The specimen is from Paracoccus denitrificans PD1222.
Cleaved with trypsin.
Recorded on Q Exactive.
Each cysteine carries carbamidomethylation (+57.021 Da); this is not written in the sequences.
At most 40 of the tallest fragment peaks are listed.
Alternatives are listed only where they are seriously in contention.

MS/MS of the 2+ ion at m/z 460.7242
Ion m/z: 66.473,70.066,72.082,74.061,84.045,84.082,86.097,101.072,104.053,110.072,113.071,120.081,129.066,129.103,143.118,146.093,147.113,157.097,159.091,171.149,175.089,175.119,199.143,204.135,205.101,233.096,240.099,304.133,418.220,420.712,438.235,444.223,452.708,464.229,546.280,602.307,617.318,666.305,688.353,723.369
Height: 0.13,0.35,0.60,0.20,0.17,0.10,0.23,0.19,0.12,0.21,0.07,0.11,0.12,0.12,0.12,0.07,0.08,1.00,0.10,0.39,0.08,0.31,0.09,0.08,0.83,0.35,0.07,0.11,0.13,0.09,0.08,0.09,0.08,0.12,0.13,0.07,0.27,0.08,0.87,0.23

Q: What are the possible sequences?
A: TMAAQGWR, probability 0.99

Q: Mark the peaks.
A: 74.061 (a1); 84.045 (Q-NH3 immonium); 101.072 (Q immonium); 104.053 (M immonium); 159.091 (W immonium); 175.119 (y1); 205.101 (a2); 233.096 (b2); 304.133 (b3); 418.220 (y3); 546.280 (y4); 617.318 (y5); 688.353 (y6)

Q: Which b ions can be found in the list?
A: b2 and b3.